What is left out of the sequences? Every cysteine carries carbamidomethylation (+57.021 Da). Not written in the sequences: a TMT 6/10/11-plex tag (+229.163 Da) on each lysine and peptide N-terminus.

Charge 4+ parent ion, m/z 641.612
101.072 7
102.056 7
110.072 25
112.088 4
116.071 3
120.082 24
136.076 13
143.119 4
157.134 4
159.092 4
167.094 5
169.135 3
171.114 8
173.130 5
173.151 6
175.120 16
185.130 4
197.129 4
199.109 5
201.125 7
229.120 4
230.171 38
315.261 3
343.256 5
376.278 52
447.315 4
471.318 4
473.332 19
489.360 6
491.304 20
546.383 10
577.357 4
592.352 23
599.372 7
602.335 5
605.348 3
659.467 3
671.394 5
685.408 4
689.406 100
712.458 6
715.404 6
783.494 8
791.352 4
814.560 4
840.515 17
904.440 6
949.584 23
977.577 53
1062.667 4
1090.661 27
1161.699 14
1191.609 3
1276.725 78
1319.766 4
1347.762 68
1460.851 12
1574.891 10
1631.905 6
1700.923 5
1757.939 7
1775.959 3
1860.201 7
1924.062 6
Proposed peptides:
1) LQQIAGHIADALNGSGVPTDK (very high, 99%)
PTMs: only the fixed ones
Molecular formula: C106[13C]8H189N29[15N]2O35
Calculated monoisotopic mass: 2562.4171 Da
Explained intensity: 76%
Backbone bonds with an ion: 19 of 20
Source protein: Glycine--tRNA ligase beta subunit (glyS, Q0KEA0)
Protein's organism: Cupriavidus necator
Precursor neutral mass: 2562.419 Da
Fragment annotation: 101.072 immonium Q; 110.072 immonium H; 157.134 internal IA-CO; 169.135 internal VP-CO; 171.114 internal PT-CO; 185.130 internal IA; 197.129 internal VP; 199.109 internal PT; 230.171 tag ion; 315.261 a(1); 343.256 b(1); 376.278 y(1); 471.318 b(2); 491.304 y(2); 592.352 y(3); 599.372 b(3); 671.394 y(4)-H2O; 689.406 y(4); 712.458 b(4); 783.494 b(5); 840.515 b(6); 949.584 a(7); 977.577 b(7); 1062.667 a(8); 1090.661 b(8); 1161.699 b(9); 1276.725 b(10); 1319.766 a(11); 1347.762 b(11); 1460.851 b(12); 1574.891 b(13); 1631.905 b(14); 1700.923 b(15)-H2O; 1775.959 b(16)

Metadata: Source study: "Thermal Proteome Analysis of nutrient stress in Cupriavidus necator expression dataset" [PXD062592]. The specimen is from Cupriavidus necator H16. Conditions of this sample: strain: H16; material: cells. The protease used was trypsin. MS instrument: Q Exactive. Multiply charged fragments may be listed at their singly charged m/z, since the data were charge-deconvoluted.